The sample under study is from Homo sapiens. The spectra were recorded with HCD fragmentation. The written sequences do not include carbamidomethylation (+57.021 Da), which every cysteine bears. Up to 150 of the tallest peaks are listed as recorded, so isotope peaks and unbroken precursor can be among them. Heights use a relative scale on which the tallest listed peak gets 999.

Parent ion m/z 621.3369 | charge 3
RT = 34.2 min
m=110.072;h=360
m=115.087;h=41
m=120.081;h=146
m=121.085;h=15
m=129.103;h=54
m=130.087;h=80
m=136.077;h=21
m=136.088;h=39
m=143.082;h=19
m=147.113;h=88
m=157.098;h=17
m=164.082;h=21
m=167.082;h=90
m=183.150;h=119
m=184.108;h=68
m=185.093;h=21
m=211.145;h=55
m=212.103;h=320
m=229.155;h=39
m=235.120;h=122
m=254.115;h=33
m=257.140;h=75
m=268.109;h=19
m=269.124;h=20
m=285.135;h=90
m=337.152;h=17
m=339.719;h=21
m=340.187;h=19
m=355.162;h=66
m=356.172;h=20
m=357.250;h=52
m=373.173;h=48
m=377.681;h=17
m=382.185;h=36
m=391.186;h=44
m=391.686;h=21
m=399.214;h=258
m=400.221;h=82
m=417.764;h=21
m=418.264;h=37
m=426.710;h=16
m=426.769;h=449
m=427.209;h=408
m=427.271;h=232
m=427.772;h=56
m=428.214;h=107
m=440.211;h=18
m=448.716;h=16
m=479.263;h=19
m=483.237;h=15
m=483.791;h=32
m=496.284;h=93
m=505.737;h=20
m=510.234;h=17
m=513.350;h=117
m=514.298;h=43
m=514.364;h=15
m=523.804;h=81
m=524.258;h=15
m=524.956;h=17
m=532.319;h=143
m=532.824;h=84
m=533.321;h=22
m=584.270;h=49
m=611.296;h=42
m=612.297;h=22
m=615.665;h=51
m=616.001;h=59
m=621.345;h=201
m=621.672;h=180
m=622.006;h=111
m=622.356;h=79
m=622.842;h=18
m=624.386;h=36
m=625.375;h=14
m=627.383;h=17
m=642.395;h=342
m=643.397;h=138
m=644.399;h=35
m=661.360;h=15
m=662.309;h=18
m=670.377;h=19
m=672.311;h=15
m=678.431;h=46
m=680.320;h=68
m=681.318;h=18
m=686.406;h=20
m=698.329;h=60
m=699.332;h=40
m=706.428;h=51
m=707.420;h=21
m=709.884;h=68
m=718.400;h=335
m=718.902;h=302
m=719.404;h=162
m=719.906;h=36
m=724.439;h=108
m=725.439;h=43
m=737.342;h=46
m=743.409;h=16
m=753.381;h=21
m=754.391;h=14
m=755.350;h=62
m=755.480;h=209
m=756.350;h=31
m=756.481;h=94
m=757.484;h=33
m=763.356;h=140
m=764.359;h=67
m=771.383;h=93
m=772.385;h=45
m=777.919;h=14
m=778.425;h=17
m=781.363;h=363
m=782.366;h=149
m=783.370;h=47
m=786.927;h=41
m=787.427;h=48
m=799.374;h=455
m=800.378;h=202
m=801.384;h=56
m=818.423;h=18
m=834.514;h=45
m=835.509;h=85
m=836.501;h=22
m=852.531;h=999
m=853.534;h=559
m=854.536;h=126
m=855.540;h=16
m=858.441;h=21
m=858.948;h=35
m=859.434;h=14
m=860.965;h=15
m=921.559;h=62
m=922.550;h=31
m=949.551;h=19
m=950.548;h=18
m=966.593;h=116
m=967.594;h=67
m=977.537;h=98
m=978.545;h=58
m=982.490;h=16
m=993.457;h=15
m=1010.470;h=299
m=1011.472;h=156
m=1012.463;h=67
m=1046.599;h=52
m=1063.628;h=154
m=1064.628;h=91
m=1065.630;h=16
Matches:
#1 AAFHPSSTPNPLERPIK - 99%
Mods: none; Formula: C84H132N24O24; Precursor mass error: +2.3 ppm; Protein: Rho GTPase-activating protein 25 (ARHGAP25, P42331); Taxon: Homo sapiens
Marked peaks:
110.07 Imm-H
115.09 a_2
120.08 Imm-F
121.09 Imm-F isotope
129.10 y_1-H2O
130.09 y_1-NH3
143.08 b_2
147.11 y_1
157.10 internal-PS-CO
167.08 internal-PS-H2O
183.15 internal-PL-CO
184.11 internal-PN-CO
185.09 internal-PS
211.15 internal-PL
212.10 internal-PN
235.12 internal-HP
257.14 internal-FH-CO
285.14 internal-FH
340.19 internal-PLE
356.17 internal-AFH
357.25 y_3
373.17 internal-PSST
382.19 internal-FHP
391.19 b_8-H2O 2+
391.69 b_8-H2O 2+ isotope
399.21 a_4
400.22 a_4 isotope
417.76 y_7-H2O 2+
426.77 y_7 2+
427.21 b_4
427.27 y_7 2+ isotope
427.77 y_7 2+ 2nd isotope
428.21 b_4 isotope
448.72 b_9 2+
483.79 y_8 2+
505.74 b_10 2+
513.35 y_4
523.80 y_9-NH3 2+
524.26 b_5
524.96 y_14 3+
532.32 y_9 2+
532.82 y_9 2+ isotope
533.32 y_9 2+ 2nd isotope
584.27 internal-PSSTPN
611.30 b_6
612.30 b_6 isotope
615.67 precursor-NH3 3+
616.00 precursor-NH3 3+ isotope
624.39 y_5-H2O
642.40 y_5
643.40 y_5 isotope
644.40 y_5 2nd isotope
661.36 y_12-NH3 2+
680.32 b_7-H2O
681.32 b_7-H2O isotope
698.33 b_7
699.33 b_7 isotope
706.43 internal-PLERPI
709.88 y_13-NH3 2+
718.40 y_13 2+
718.90 y_13 2+ isotope
719.40 y_13 2+ 2nd isotope
719.91 y_13 2+ 3rd isotope
753.38 b_14 2+
755.48 y_6
756.48 y_6 isotope
757.48 y_6 2nd isotope
771.38 a_8
772.39 a_8 isotope
777.92 y_14-H2O 2+
778.43 y_14-H2O 2+ isotope
781.36 b_8-H2O
782.37 b_8-H2O isotope
783.37 b_8-H2O 2nd isotope
786.93 y_14 2+
787.43 y_14 2+ isotope
799.37 b_8
800.38 b_8 isotope
801.38 b_8 2nd isotope
834.51 y_7-H2O
835.51 y_7-NH3
852.53 y_7
853.53 y_7 isotope
854.54 y_7 2nd isotope
855.54 y_7 3rd isotope
858.44 b_16 2+
858.95 b_16 2+ isotope
949.55 y_8-NH3
950.55 y_8-NH3 isotope
1010.47 b_10
1011.47 b_10 isotope
1046.60 y_9-NH3
1063.63 y_9
1064.63 y_9 isotope
1065.63 y_9 2nd isotope